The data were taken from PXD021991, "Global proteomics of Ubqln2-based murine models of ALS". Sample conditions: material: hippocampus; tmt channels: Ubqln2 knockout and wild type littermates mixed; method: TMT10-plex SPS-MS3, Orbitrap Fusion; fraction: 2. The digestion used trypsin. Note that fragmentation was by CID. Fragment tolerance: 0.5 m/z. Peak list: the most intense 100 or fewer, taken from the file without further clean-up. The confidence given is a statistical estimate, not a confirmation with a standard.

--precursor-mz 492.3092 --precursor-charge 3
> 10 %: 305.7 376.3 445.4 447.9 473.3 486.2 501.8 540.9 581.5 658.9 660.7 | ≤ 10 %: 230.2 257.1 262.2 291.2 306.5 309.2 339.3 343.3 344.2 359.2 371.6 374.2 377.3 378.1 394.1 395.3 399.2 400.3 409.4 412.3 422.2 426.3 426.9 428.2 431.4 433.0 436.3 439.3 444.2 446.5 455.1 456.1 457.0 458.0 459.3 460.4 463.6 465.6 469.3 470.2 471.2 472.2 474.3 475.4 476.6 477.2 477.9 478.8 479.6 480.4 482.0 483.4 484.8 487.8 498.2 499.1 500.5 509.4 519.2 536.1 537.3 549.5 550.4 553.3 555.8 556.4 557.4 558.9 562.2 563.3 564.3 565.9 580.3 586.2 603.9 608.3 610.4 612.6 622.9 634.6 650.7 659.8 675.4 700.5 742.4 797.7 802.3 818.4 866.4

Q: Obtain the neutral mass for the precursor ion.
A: 1473.906 Da. Working: subtract the proton mass 1.00728 from the m/z, then multiply by 3.

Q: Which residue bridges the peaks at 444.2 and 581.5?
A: Gap: 137.3 | Match: histidine (H) | Residue mass: 137.1

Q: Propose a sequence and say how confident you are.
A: [+229.1629]-LTHPPNIPK[+229.1629]
Chance of being right: 0.99

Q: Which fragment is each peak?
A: 376.3 (y1+); 473.3 (y2+); 447.9 (y6++); 444.2 (b2+); 581.5 (b3+); 445.4 (b6++); 501.8 (b7++); 486.2 (parent-H2O+++); 474.3 (y2+ isotope)

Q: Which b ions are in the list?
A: b2, b3, b6 and b7.